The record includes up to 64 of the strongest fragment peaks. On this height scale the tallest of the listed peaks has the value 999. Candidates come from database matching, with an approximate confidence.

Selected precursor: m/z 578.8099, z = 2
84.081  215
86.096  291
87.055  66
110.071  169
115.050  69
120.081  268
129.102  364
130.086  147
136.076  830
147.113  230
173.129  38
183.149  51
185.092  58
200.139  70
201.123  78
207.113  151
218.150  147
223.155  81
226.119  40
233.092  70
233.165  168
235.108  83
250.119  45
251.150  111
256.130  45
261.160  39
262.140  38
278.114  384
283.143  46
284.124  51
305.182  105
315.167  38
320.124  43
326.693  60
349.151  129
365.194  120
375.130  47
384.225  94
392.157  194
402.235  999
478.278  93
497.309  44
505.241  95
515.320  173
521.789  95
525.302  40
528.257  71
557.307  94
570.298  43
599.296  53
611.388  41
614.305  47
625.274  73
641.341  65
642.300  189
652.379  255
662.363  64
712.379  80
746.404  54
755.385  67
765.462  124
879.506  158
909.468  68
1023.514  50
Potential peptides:
#1 (+42.01)-AYNIHIPSAK as its M+1 isotope (more likely than not, 65%)
#2 (+42.01)-AYN(+0.98)IHIPSAK (less likely, 25%)
A deamidated peptide is hard to tell from a heavier isotope of the unmodified one.
What each peak is under the best match:
147.113,y(1)
218.150,y(2)
305.182,y(3)
402.235,y(4)
515.320,y(5)
652.379,y(6)
326.693,y(6)^2+
765.462,y(7)
879.506,y(8)
521.789,y(9)^2+
129.102,y(1)-H2O
130.086,y(1)-NH3
200.139,y(2)-H2O
201.123,y(2)-NH3
384.225,y(4)-H2O
497.309,y(5)-H2O
185.092,PS internal
223.155,IH-CO internal
250.119,YN-CO internal
251.150,IH internal
256.130,PSA internal
278.114,YN internal
365.194,NIH internal
478.278,NIHI internal
528.257,YNIH internal
84.081,imm(K-NH3)
86.096,imm(L/I)
87.055,imm(N)
110.071,imm(H)
136.076,imm(Y)

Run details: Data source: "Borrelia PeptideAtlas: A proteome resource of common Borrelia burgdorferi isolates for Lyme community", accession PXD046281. Organism(s): Borreliella burgdorferi. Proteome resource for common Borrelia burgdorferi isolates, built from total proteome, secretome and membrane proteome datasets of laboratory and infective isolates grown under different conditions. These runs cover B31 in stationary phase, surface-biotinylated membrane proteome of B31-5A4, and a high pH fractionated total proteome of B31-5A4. Conditions of this sample: run type: fraction series; strain: B31-5A4; extract: total proteome, high pH reversed-phase fractionation; fraction: fraction 6.